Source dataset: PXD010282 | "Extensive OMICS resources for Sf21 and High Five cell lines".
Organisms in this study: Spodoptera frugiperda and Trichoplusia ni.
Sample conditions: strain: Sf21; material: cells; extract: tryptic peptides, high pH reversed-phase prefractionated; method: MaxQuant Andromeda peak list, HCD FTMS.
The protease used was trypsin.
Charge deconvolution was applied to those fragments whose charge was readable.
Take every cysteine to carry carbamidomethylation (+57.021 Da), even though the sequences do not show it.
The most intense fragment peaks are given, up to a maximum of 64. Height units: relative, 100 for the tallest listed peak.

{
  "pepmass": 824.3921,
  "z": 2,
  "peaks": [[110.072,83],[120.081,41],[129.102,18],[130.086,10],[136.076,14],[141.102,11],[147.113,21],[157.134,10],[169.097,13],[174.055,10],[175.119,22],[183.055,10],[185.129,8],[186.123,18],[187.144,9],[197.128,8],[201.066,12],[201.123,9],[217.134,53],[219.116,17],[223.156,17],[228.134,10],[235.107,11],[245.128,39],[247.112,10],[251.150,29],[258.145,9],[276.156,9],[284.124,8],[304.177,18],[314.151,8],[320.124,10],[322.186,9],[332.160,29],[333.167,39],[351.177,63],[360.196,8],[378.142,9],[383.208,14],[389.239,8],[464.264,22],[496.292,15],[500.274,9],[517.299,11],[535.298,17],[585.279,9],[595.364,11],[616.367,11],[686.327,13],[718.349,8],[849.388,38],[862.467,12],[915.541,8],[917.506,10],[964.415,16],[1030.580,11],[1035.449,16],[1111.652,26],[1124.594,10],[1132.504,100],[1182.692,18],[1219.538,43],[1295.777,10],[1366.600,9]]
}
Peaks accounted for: 120.081 = imm(F); 136.076 = imm(Y); 157.134 = a2; 175.119 = y1; 185.129 = b2; 284.124 = internal PAD; 314.151 = internal PFS-H2O; 332.160 = internal PFS; 585.279 = y4; 686.327 = y5; 849.388 = y6; 964.415 = y7; 1035.449 = y8; 1132.504 = y9; 1219.538 = y10; 1366.600 = y11
Suggested sequence: LAPFSPADYTGYW(+3.99)R, highly likely
Mods: oxidation to kynurenine on W13; Backbone bonds with an ion: 10 of 13; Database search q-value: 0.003; Observed mass: 1646.770 Da